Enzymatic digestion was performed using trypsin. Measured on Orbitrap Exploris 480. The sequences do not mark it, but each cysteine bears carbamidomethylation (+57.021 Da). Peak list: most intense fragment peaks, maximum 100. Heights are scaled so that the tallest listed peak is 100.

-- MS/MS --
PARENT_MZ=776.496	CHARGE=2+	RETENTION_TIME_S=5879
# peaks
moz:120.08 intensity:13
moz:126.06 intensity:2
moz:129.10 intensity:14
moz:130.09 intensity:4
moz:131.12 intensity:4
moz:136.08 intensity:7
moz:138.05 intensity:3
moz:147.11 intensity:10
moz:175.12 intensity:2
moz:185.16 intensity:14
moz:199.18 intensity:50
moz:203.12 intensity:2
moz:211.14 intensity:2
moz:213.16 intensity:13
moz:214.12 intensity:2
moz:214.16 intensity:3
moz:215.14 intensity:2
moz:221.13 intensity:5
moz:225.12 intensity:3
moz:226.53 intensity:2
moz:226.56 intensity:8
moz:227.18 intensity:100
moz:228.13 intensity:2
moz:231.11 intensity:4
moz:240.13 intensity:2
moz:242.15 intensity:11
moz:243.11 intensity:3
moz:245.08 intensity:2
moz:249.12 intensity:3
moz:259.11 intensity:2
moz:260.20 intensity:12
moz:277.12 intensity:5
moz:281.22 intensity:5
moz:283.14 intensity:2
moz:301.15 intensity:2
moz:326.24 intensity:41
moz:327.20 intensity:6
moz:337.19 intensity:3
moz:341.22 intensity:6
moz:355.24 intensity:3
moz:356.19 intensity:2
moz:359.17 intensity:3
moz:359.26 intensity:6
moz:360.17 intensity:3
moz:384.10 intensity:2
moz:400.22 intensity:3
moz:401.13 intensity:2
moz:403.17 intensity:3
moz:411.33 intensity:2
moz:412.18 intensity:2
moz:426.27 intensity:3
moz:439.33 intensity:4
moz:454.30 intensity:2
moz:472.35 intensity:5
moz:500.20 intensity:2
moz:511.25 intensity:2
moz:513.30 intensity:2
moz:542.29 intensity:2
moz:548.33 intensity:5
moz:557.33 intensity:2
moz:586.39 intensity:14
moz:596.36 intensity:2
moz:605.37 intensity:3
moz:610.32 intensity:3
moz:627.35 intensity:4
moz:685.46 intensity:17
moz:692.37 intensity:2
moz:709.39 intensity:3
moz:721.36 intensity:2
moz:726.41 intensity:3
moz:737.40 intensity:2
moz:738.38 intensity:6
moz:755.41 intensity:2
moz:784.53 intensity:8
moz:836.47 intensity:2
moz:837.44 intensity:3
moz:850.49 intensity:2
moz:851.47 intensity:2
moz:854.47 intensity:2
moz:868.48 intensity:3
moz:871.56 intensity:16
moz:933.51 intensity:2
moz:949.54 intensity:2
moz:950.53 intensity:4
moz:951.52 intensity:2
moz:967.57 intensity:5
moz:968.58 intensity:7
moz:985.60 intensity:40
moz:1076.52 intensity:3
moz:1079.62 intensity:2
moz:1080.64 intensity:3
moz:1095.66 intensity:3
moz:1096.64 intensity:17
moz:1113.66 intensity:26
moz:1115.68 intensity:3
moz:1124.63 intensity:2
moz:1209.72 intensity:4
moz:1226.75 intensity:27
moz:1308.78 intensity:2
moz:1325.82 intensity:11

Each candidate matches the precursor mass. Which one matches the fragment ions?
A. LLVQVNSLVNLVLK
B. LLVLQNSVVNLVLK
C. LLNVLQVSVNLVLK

B, that is, LLVLQNSVVNLVLK. Tally of matched b and y ions: 12 for A, 17 for B and 11 for C.

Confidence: secure, 99%
Ion assignments:
| m/z | ion |
|---|---|
| 129.10 | y1-H2O |
| 130.09 | y1-NH3 |
| 147.11 | y1 |
| 185.16 | internal-LV-CO |
| 199.18 | a2 |
| 213.16 | internal-LV |
| 214.12 | internal-VN |
| 227.18 | b2 |
| 228.13 | internal-NL |
| 242.15 | internal-LQ |
| 243.11 | internal-QN |
| 260.20 | y2 |
| 283.14 | internal-NSV-H2O |
| 301.15 | internal-NSV |
| 326.24 | b3 |
| 327.20 | internal-VNL |
| 341.22 | internal-VLQ |
| 359.26 | y3 |
| 400.22 | internal-NSVV |
| 411.33 | a4 |
| 426.27 | internal-VVNL |
| 439.33 | b4 |
| 454.30 | internal-LVLQ |
| 472.35 | y4 |
| 548.33 | y10-H2O++ |
| 557.33 | y10++ |
| 586.39 | y5 |
| 605.37 | y11-NH3++ |
| 685.46 | y6 |
| 784.53 | y7 |
| 871.56 | y8 |
| 968.58 | y9-NH3 |
| 985.60 | y9 |
| 1080.64 | b10 |
| 1095.66 | y10-H2O |
| 1096.64 | y10-NH3 |
| 1113.66 | y10 |
| 1209.72 | y11-NH3 |
| 1226.75 | y11 |
| 1308.78 | y12-NH3 |
| 1325.82 | y12 |